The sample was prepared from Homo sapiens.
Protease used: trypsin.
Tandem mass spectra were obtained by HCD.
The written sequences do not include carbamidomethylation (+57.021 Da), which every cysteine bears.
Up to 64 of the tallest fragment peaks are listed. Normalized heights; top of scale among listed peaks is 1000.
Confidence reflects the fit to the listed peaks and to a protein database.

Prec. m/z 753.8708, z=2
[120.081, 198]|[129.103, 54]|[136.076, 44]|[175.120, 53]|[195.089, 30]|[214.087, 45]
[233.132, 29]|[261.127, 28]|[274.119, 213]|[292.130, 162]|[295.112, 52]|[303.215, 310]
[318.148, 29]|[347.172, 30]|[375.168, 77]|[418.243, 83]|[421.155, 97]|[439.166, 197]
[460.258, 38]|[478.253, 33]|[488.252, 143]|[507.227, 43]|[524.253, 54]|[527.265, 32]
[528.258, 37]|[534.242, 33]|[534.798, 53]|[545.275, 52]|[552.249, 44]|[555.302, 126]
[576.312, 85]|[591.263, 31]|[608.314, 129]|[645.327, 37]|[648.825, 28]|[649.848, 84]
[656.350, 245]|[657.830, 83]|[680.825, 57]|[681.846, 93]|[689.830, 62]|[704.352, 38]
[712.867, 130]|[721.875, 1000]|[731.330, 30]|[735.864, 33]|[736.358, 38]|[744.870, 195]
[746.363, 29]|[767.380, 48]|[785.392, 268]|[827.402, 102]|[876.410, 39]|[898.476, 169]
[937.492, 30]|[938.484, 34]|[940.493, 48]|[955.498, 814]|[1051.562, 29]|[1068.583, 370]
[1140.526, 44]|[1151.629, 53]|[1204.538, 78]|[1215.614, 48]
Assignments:
| m/z | ion |
|---|---|
| 721.875 | parent-CH4SO 2+ |
| 955.498 | y_8 |
| 1068.583 | y_9 |
| 303.215 | y_2 |
| 785.392 | y_6 |
| 656.350 | y_5 |
| 274.119 | b_3-H2O |
| 120.081 | imm F |
| 439.166 | b_4 |
| 744.870 | parent-H2O 2+ |
| 898.476 | y_7 |
| 292.130 | b_3 |
| 488.252 | b_5-CH4SO |
| 608.314 | y_10 2+ |
| 555.302 | y_4 |
| 421.155 | b_4-H2O |
| 681.846 | y_11 2+ |
| 576.312 | y_10-CH4SO 2+ |
| 649.848 | y_11-CH4SO 2+ |
| 418.243 | y_3 |
| 1204.538 | b_11 |
| 375.168 | b_4-CH4SO |
| 680.825 | b_12 2+ |
| 524.253 | a_5 |
| 129.103 | y_1-H2O |
| 534.798 | y_9 2+ |
| 295.112 | internal FM[Oxidation] |
| 545.275 | b_6-CH4SO |
| 767.380 | y_6-H2O |
| 1215.614 | y_10 |
| 552.249 | b_5 |
| 704.352 | b_7-H2O |
| 534.242 | b_5-H2O |
| 478.253 | y_8 2+ |
| 591.263 | b_6-H2O |
| 937.492 | y_8-H2O |
| 318.148 | internal M[Oxidation]LG |
| 1051.562 | y_9-NH3 |
| 233.132 | internal M[Oxidation]L-CO |
| 261.127 | internal M[Oxidation]L |
Leading candidate: GSFM[Oxidation]LGLETHDRK
Probability correct: 0.99
Calculated monoisotopic mass: 1505.7297 Da | Precursor mass error: -1.7 ppm | Intensity explained: 84% | Bonds covered: 11 of 12 | Protein: COP9 signalosome complex subunit 5 (COPS5, Q92905) | Precursor neutral mass: 1505.727 Da | Order not fixed by the main ion series: G1-S2